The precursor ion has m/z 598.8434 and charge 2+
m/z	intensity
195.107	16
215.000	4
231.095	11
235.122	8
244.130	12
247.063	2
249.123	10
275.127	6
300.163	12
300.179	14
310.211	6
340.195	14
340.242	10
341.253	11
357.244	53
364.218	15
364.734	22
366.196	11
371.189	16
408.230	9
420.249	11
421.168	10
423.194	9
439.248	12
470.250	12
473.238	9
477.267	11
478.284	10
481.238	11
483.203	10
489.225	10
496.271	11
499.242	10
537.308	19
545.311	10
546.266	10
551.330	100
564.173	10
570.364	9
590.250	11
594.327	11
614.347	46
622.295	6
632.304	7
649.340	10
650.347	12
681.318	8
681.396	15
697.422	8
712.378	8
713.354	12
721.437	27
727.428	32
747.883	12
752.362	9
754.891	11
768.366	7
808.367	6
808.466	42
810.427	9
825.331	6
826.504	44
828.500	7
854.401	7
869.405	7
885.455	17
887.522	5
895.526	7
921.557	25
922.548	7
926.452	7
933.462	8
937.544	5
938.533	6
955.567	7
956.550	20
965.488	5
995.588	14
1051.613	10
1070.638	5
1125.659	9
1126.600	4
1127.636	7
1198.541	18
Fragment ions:
357.244 y(3)
614.347 y(5)
727.428 y(6)
364.218 y(6)²⁺
826.504 y(7)
478.284 y(8)²⁺
1125.659 y(10)
371.189 b(4)
470.250 b(5)
712.378 b(7)
937.544 y(8)-H2O
938.533 y(8)-NH3
1051.613 y(9)-NH3
Match: AGLEVLEQPLK
ID confidence: secure
Modified residues: none
Backbone bonds with an ion: 7 of 10
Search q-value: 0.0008
Protein match: Coiled-coil domain-containing protein 116 (Ccdc116, Q80X53)
Position in protein: 522-532
Neutral mass: 1195.672 Da
Stretches of unproven order: G2-L3, P9-K11

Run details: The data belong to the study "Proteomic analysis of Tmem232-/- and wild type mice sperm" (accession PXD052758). The sample was sourced from Mus musculus. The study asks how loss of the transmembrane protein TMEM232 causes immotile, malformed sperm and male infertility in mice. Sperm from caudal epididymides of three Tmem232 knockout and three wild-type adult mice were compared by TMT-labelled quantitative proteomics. Sample details: material: sperm from caudal epididymis; time: 8 weeks old; multiplexed genotypes: Tmem232 knockout and wild type. The proteins had been digested by trypsin. MS used: timsTOF Pro. Peaks come from MaxQuant's processed lists, in which most multiply charged fragments are given as 1+.